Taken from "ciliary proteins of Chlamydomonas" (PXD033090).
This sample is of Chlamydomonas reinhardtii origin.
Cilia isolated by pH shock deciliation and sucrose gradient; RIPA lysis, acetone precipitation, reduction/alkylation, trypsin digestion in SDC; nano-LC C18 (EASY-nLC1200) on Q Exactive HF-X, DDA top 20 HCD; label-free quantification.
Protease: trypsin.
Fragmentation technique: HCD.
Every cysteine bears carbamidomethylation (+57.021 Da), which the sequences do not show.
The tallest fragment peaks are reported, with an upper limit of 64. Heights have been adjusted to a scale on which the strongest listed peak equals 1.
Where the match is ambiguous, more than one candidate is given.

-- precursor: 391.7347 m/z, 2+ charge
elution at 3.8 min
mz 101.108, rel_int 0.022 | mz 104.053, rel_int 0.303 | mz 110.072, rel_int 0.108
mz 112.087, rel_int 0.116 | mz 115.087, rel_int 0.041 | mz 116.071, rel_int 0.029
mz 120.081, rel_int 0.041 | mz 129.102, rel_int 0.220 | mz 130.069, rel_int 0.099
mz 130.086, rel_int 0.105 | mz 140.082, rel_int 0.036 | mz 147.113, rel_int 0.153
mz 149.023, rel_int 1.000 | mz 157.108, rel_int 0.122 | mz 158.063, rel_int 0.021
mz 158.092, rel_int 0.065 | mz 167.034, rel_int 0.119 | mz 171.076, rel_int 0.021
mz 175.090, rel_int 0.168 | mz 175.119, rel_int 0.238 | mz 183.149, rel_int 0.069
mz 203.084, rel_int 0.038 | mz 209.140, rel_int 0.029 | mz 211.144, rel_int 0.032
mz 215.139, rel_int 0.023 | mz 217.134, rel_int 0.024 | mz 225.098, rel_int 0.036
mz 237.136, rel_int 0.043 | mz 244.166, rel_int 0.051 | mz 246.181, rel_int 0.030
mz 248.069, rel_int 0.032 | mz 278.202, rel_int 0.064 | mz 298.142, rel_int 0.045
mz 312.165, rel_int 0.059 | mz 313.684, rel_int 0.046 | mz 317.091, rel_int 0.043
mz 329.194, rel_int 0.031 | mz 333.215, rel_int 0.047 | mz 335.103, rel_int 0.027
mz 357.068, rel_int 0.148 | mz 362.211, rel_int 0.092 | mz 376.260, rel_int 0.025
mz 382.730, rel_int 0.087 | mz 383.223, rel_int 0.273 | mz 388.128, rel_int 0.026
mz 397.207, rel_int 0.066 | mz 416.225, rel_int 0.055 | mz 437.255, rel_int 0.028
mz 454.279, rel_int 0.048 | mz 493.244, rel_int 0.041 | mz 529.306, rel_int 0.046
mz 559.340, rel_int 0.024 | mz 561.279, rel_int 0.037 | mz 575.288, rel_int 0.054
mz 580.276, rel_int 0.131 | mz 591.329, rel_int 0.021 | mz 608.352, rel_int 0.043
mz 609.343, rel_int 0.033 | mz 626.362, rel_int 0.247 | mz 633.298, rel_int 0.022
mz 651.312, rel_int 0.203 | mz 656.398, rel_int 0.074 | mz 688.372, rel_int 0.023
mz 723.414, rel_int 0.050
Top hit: RPLSPGR
Assignment confidence: 99%
Lower-ranked matches: none
Modifications: none
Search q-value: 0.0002
Precursor neutral mass: 781.455 Da
Matched peaks: 175.119: y1; 329.194: y3; 416.225: y4; 529.306: y5; 626.362: y6; 313.684: y6(2+); 454.279: b4; 608.352: b6; 157.108: y1-18; 158.092: y1-17; 312.165: y3-17; 237.136: b2-17; 437.255: b4-17; 591.329: b6-17; 382.730: parent-18(2+); 383.223: parent-17(2+); 112.087: imm. R-17